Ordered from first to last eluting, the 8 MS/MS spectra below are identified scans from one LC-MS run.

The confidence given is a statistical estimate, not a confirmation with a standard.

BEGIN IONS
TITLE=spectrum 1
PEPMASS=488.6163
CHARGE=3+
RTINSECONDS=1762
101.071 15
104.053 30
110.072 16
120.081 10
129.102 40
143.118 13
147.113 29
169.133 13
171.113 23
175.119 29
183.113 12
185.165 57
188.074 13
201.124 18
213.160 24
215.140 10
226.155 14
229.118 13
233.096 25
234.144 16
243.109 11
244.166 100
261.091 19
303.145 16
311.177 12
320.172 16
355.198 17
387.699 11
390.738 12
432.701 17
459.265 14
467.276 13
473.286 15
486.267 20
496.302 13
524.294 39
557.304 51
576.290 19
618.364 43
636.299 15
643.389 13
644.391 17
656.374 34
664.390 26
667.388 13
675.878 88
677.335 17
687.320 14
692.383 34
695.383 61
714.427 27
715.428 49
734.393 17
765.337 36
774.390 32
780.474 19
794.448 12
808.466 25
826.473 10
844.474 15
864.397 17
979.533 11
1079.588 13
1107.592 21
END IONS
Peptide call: IDGRPVGIVANQPK
Assignment confidence: 99%
Identified fragments: 147.11: y1 +K, 244.17: y2 +P, 486.27: y4 +NQ, 557.30: y5 +A, 656.37: y6 +V, 826.47: y8 +GI, 618.36: y12^2, 675.88: y13^2 +D, 229.12: b2 +ID, 695.38: b7, 808.47: b8 +I, 129.10: y1-H2O, 226.16: y2-H2O, 355.20: y3-NH3, 201.12: a2, 667.39: a7, 780.47: a8, 101.07: imm. Q
Apparently also in the isolation window: ARPQAPAPTGWASR (3+), giving 175.12: y1, 524.29: b5, 576.29: y5, 677.34: y6, 692.38: b7, 774.39: y7

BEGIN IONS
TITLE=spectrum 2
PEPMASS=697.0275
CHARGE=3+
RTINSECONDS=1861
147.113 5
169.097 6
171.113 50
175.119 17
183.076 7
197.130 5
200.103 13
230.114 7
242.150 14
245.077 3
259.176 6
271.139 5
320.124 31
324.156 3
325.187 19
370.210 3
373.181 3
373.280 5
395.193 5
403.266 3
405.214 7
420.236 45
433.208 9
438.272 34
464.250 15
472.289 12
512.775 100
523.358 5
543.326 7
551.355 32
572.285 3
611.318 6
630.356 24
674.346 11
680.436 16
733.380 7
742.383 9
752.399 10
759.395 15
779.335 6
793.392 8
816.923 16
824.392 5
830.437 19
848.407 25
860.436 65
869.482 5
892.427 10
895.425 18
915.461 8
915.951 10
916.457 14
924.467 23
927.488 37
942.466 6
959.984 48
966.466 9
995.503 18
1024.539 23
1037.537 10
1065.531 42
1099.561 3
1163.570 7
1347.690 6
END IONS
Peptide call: VAAQSERPPEPPAESAPTVR
Assignment confidence: 99%
Identified fragments: 175.12: y1 +R, 472.29: y4 +PTV, 543.33: y5 +A, 630.36: y6 +S, 759.40: y7 +E, 830.44: y8 +A, 927.49: y9 +P, 464.25: y9^2, 1024.54: y10 +P, 512.78: y10^2, 1347.69: y13 +PPE, 674.35: y13^2, 752.40: y14^2 +R, 816.92: y15^2 +E, 860.44: y16^2 +S, 924.47: y17^2 +Q, 959.98: y18^2 +A, 995.50: y19^2 +A, 171.11: b2 +VA, 242.15: b3 +A, 370.21: b4 +Q, 742.38: b7 +SER, 1065.53: b10 +PPE, 915.46: y17-H2O^2, 915.95: y17-NH3^2, 1037.54: a10, 169.10: int(PA), 200.10: int(AQ), 271.14: int(AAQ), 324.16: int(PPE), 373.18: int(SER), 395.19: int(EPPA), 916.46: y17-NH3^2+i

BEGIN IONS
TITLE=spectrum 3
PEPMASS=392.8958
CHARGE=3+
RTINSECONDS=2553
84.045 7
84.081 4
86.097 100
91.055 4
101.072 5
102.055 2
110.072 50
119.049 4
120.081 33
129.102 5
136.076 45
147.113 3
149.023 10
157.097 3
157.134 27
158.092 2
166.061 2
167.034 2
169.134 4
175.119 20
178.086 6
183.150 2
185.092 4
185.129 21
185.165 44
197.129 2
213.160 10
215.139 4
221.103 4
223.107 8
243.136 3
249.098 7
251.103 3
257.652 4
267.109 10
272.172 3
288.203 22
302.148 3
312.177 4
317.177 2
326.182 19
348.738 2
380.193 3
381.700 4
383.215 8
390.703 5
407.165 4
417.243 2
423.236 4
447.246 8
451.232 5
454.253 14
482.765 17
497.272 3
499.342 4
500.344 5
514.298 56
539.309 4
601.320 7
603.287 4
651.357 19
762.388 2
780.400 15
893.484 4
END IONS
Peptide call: VLALEHPELR
Assignment confidence: 99%
Identified fragments: 175.12: y1 +R, 288.20: y2 +L, 417.24: y3 +E, 514.30: y4 +P, 257.65: y4^2, 651.36: y5 +H, 326.18: y5^2, 780.40: y6 +E, 390.70: y6^2, 893.48: y7 +L, 447.25: y7^2, 482.77: y8^2 +A, 539.31: y9^2 +L, 213.16: b2 +VL, 158.09: y1-NH3, 497.27: y4-NH3, 317.18: y5-H2O^2, 762.39: y6-H2O, 381.70: y6-H2O^2, 185.17: a2, 157.13: int(LA-CO), 185.13: int(LA), 215.14: int(LE-CO), 243.14: int(LE), 249.10: int(EH-H2O), 267.11: int(EH), 380.19: int(LEH), 451.23: int(ALEH), 84.05: imm. E-H2O, 86.10: imm. L/I, 102.06: imm. E, 110.07: imm. H

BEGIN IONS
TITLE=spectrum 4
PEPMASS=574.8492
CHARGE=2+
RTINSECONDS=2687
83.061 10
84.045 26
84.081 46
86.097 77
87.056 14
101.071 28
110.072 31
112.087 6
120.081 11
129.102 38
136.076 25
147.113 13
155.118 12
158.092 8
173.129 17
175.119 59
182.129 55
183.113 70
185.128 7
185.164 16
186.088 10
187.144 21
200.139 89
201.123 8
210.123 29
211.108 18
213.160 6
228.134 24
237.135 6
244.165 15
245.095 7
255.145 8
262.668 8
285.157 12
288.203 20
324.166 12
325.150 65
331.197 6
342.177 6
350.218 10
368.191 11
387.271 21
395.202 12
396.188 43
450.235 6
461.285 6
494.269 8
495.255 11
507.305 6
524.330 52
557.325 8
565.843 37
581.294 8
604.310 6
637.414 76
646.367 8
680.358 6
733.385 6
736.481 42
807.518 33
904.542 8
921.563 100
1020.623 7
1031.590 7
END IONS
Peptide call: QVNAVLHVLR
Assignment confidence: 99%
Identified fragments: 175.12: y1 +R, 288.20: y2 +L, 387.27: y3 +V, 524.33: y4 +H, 637.41: y5 +L, 736.48: y6 +V, 807.52: y7 +A, 921.56: y8 +N, 461.29: y8^2, 1020.62: y9 +V, 228.13: b2 +QV, 342.18: b3 +N, 158.09: y1-NH3, 507.31: y4-NH3, 904.54: y8-NH3, 210.12: b2-H2O, 211.11: b2-NH3, 324.17: b3-H2O, 325.15: b3-NH3, 395.20: b4-H2O, 396.19: b4-NH3, 494.27: b5-H2O, 495.26: b5-NH3, 101.07: a1, 200.14: a2, 565.84: prec-H2O^2, 185.16: int(VL-CO), 186.09: int(NA), 213.16: int(VL), 237.14: int(HV), 285.16: int(VNA), 350.22: int(VLH), 84.05: imm. Q-NH3, 86.10: imm. L/I, 87.06: imm. N, 110.07: imm. H, 112.09: imm. R-NH3

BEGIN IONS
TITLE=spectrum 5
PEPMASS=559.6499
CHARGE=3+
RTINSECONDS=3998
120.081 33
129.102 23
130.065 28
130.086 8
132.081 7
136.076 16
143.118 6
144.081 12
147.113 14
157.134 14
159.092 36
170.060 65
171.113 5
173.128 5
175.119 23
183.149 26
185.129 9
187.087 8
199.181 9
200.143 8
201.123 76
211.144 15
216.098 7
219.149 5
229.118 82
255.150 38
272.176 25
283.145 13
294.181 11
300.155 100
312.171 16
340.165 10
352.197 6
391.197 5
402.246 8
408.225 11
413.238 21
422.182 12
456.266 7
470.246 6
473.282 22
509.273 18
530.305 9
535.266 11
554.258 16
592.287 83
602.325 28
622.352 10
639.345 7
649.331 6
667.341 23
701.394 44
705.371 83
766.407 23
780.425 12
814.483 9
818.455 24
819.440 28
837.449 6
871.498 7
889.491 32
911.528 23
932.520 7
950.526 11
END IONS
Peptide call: TLHSDIVPIVEAVQR
Assignment confidence: 99%
Identified fragments: 175.12: y1 +R, 402.25: y3 +VQ, 473.28: y4 +A, 602.33: y5 +E, 701.39: y6 +V, 814.48: y7 +I, 911.53: y8 +P, 456.27: y8^2, 352.20: b3 +TLH, 554.26: b5 +SD, 667.34: b6 +I, 766.41: b7 +V, 649.33: b6-H2O, 639.35: a6

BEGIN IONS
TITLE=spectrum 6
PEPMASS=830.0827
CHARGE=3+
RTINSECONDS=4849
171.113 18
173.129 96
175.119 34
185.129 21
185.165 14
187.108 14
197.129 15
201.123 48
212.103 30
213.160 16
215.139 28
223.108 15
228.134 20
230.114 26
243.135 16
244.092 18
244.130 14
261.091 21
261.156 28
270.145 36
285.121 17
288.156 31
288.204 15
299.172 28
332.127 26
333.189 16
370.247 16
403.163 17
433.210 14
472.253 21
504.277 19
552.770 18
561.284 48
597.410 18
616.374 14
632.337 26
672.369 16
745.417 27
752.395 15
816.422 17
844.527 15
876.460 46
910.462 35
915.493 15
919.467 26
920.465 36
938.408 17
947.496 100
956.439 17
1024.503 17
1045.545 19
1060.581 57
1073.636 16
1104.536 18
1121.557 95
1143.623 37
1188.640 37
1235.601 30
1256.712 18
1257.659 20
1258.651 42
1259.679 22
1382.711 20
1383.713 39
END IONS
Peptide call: SLSYYDQVIAINPNSANTYLNK
Assignment confidence: 90%
Identified fragments: 261.16: y2 +NK, 752.40: y6, 910.46: y8 +SA, 1024.50: y9 +N, 1121.56: y10 +P, 561.28: y10^2, 1235.60: y11 +N, 201.12: b2 +SL, 288.16: b3 +S, 956.44: b8, 244.13: y2-NH3, 1104.54: y10-NH3, 552.77: y10-NH3^2, 270.15: b3-H2O, 433.21: b4-H2O, 173.13: a2
Apparently also in the isolation window: AGLGVSAGYLSKPNEWALTVPEAR (3+), giving 175.12: y1, 299.17: b4, 472.25: y4, 672.37: y6, 1382.71: y12

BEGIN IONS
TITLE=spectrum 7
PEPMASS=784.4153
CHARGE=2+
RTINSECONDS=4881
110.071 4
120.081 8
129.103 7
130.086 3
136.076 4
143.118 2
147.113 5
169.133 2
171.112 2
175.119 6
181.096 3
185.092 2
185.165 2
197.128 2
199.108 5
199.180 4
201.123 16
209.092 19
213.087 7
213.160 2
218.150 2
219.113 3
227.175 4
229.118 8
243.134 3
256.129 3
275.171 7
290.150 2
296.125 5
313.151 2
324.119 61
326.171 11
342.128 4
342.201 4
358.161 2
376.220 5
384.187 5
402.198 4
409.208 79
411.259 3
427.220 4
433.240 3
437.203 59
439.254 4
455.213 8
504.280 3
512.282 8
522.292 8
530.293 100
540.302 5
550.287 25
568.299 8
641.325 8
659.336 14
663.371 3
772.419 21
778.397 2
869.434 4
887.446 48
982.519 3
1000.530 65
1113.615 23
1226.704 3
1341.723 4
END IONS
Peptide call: EPDLLLDLEPGTGAK
Assignment confidence: 99%
Identified fragments: 147.11: y1 +K, 218.15: y2 +A, 275.17: y3 +G, 376.22: y4 +T, 433.24: y5 +G, 530.29: y6 +P, 659.34: y7 +E, 772.42: y8 +L, 887.45: y9 +D, 1000.53: y10 +L, 1113.62: y11 +L, 1226.70: y12 +L, 1341.72: y13 +D, 342.13: b3 +EPD, 455.21: b4 +L, 568.30: b5 +L, 129.10: y1-H2O, 130.09: y1-NH3, 201.12: y2-NH3, 512.28: y6-H2O, 641.33: y7-H2O, 869.43: y9-H2O, 982.52: y10-H2O, 209.09: b2-H2O, 324.12: b3-H2O, 437.20: b4-H2O, 550.29: b5-H2O, 663.37: b6-H2O, 778.40: b7-H2O, 199.11: a2, 427.22: a4, 540.30: a5, 185.09: int(PD-CO), 199.18: int(LL-CO), 213.09: int(PD), 227.18: int(LL), 229.12: int(DL), 243.13: int(LE), 256.13: int(PGT), 313.15: int(PGTG), 326.17: int(PDL), 342.20: int(DLL), 358.16: int(DLE), 384.19: int(PGTGA), 439.25: int(PDLL)

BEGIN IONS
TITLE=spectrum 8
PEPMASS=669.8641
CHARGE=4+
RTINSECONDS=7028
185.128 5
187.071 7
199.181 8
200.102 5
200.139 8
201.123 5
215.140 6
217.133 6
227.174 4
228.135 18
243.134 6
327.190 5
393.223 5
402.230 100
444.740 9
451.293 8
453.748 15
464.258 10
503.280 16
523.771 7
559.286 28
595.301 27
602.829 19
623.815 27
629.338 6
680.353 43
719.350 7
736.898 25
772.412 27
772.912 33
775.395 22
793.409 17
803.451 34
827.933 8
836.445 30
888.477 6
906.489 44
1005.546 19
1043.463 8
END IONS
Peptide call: ALAHAMPTLVQALIEAGADPFIRDR
Assignment confidence: 99%
Identified fragments: 803.45: y6, 402.23: y6^2, 523.77: y9^2 +GAD, 559.29: y10^2 +A, 623.82: y11^2 +E, 680.35: y12^2 +I, 736.90: y13^2 +L, 772.41: y14^2 +A, 836.45: y15^2 +Q, 185.13: b2 +AL, 393.22: b4 +AH, 464.26: b5 +A, 595.30: b6 +M, 793.41: b8 +PT, 906.49: b9 +L, 453.75: b9^2, 1005.55: b10 +V, 503.28: b10^2, 602.83: b12^2 +QA, 827.93: y15-NH3^2, 775.40: b8-H2O, 888.48: b9-H2O, 444.74: b9-H2O^2, 187.07: int(AD), 199.18: int(LI-CO), 200.10: int(QA), 200.14: int(VQ-CO), 215.14: int(TL), 227.17: int(LI), 228.14: int(VQ), 243.13: int(IE), 629.34: int(PFIRD), 772.91: y14^2+i

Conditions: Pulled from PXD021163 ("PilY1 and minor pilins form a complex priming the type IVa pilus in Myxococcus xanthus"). Organism of origin: Myxococcus xanthus DK 1622. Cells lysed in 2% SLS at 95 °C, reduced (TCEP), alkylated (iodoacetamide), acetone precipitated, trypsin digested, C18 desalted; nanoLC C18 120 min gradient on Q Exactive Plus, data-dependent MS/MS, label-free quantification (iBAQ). Conditions of this sample: strain: DK1622 derivative. Digested with trypsin.